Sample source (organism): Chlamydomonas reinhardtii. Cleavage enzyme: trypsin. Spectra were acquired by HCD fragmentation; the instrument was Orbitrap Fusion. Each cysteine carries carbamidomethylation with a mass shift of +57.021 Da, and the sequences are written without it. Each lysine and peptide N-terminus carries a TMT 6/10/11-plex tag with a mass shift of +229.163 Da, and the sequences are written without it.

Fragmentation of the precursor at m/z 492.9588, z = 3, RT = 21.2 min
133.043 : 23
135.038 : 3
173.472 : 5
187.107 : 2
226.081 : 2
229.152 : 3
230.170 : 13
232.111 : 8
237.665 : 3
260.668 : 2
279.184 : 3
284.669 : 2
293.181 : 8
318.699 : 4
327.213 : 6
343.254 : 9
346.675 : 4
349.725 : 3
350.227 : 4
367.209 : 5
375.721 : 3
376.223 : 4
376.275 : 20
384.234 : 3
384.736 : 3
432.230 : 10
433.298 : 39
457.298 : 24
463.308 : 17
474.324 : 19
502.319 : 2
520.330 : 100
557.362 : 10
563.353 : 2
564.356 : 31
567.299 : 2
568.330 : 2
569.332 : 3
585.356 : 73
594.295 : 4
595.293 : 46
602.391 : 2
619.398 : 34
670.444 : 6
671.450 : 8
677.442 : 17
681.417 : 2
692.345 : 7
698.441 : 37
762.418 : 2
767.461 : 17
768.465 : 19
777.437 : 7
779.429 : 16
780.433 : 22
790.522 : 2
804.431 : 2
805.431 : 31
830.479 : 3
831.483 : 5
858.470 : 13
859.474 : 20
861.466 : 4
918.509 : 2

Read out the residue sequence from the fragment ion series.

From precursor m/z 492.9588 and charge 3+, the neutral mass comes to 1475.855 Da.

y series, C-terminal end first, starting from the mass of water plus a proton (19.018):
y1 376.275: +357.257 = K(+229.16)
y2 433.298: +57.023 = G
y3 520.330: +87.032 = S
y4 619.398: +99.068 = V
y5 779.429: +160.031 = C(+57.02)
Intact peptide (MH+) less the final y ion: 697.43 = an open gap

b ladder, starting at 1.007 for a proton, read from the N-terminus:
b1 343.254: +342.247 = L/I with the terminal +229.16
b2 457.298: +114.044 = N
b3 585.356: +128.058 = Q
b4 698.441: +113.085 = L/I
b5 858.470: +160.029 = C(+57.02)

Match: LNQLCVSGK, calculated mass 1475.854 Da. The steps do not tell L from I, so the letters chosen there are not shown by the ladders.

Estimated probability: 99%
Fragment assignments: 133.043 imm(C(cam)), 187.107 internal-VS, 230.170 tag ion, 260.668 y3++, 343.254 b1, 376.275 y1, 433.298 y2, 457.298 b2, 502.319 y3-H2O, 520.330 y3, 557.362 a3, 568.330 b3-NH3, 585.356 b3, 619.398 y4, 670.444 a4, 681.417 b4-NH3, 698.441 b4, 779.429 y5, 830.479 a5, 858.470 b5